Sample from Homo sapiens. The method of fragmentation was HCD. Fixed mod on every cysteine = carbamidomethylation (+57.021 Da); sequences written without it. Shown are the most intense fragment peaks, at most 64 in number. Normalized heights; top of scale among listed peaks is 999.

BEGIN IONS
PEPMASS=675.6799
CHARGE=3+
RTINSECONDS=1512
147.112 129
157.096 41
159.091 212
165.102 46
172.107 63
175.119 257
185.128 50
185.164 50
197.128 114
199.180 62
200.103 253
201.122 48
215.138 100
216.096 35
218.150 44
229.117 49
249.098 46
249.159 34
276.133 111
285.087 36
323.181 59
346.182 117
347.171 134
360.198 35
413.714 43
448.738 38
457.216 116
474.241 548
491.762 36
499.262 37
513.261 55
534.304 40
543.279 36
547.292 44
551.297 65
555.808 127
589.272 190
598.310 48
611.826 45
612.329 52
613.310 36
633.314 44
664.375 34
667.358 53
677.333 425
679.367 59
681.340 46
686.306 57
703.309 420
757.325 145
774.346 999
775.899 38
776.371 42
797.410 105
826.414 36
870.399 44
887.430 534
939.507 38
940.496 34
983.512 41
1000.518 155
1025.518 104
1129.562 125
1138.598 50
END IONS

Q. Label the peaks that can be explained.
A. [(175.119, "y1"), (346.182, "y3"), (474.241, "y4"), (589.272, "y5"), (703.309, "y6"), (774.346, "y7"), (887.430, "y8"), (1000.518, "y9"), (1129.562, "y10"), (775.899, "y14^2+"), (200.103, "b2"), (347.171, "b3"), (797.410, "b7"), (448.738, "b8^2+"), (1025.518, "b9"), (513.261, "b9^2+"), (1138.598, "b10"), (757.325, "y7-NH3"), (870.399, "y8-NH3"), (491.762, "y9-H2O^2+"), (457.216, "b4-H2O"), (172.107, "a2"), (185.128, "internal IA"), (201.122, "internal VE-CO"), (229.117, "internal VE"), (276.133, "internal FQ"), (323.181, "internal HGK")]

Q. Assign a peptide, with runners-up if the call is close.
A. [+43.0058]-GVFQHGKVEIIANDQGNR
Probability: 0.99

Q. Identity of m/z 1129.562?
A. m/z 1129.562 is identified as y10, representing the last 10 residues (EIIANDQGNR), charge 1+.